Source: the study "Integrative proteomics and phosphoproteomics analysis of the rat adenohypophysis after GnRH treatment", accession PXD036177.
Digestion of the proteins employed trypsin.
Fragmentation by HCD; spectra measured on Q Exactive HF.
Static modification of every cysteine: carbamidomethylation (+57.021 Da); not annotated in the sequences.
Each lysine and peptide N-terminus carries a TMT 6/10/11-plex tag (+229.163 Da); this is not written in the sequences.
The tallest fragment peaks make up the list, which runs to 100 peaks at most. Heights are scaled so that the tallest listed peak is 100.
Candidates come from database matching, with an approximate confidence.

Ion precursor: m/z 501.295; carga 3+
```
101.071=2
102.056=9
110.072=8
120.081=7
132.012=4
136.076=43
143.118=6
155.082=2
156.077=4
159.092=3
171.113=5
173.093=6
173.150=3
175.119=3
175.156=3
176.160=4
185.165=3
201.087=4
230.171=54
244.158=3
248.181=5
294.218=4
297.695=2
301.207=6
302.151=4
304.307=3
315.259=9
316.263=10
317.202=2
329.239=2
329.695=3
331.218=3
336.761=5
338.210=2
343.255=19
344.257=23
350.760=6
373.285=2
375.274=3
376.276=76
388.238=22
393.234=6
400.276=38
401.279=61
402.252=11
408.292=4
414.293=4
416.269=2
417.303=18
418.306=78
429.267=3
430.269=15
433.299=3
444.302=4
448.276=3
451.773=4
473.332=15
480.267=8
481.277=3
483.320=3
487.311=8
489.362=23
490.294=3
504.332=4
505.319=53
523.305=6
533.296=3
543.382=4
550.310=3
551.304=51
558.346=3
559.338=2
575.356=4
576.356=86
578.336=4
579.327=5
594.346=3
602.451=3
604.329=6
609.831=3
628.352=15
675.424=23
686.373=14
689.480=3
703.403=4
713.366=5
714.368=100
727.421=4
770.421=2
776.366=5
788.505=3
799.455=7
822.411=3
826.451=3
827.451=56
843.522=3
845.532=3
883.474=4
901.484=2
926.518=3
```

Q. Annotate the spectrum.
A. 376.276 [y1] | 505.319 [y2] | 576.356 [y3] | 675.424 [y4] | 788.505 [y5] | 393.234 [b1] | 480.267 [b2] | 551.304 [b3] | 714.368 [b4] | 827.451 [b5] | 926.518 [b6] | 487.311 [y2-H2O] | 244.158 [y2-H2O(2+)] | 558.346 [y3-H2O] | 533.296 [b3-H2O] | 523.305 [a3] | 686.373 [a4] | 799.455 [a5] | 143.118 [internal VA-CO] | 171.113 [internal VA] | 173.093 [internal AE-CO] | 201.087 [internal AE] | 102.056 [E immonium] | 136.076 [Y immonium] | 230.171 [whole tag]

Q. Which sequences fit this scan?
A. YSAYLVAEK, firm

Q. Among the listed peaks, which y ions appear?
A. y1, y2, y3, y4 and y5.

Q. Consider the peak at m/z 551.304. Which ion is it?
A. The signal at m/z 551.304 is annotated b3: the first 3 residues (YSA), charge 1+.

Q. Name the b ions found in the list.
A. b1, b2, b3, b4, b5 and b6.